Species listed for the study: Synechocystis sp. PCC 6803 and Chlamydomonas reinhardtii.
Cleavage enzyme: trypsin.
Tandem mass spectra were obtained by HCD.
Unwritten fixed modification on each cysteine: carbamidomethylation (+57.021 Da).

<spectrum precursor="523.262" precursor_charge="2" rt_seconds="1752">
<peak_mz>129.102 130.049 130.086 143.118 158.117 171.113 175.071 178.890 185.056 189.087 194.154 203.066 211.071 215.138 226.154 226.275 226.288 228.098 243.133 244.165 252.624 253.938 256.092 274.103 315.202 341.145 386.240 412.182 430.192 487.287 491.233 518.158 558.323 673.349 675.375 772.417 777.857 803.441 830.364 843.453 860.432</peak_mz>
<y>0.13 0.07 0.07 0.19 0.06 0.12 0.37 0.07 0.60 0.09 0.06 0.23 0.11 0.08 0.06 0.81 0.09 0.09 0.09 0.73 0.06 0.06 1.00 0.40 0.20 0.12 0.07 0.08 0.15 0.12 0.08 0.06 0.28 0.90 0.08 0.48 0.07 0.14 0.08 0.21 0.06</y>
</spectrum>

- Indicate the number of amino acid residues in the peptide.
  The peptide has 11 residues.

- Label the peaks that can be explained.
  [(256.092, "b3-H2O"), (673.349, "y7"), (244.165, "y2"), (185.056, "b2-H2O"), (772.417, "y8"), (274.103, "b3"), (175.071, "a2"), (558.323, "y6"), (203.066, "b2"), (843.453, "y9"), (315.202, "y3"), (143.118, "int. AV-CO"), (129.102, "y1-H2O"), (487.287, "y5"), (171.113, "int. AV"), (130.086, "y1-NH3"), (386.240, "y4"), (226.154, "y2-H2O")]

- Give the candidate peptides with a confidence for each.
  DSAVDATAAPK
Certainty: 99%

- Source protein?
  Heat shock protein 90B (HSP90B, A0A220IUF1, Chlamydomonas reinhardtii), residues 25 to 35.

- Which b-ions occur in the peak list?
  b2 and b3.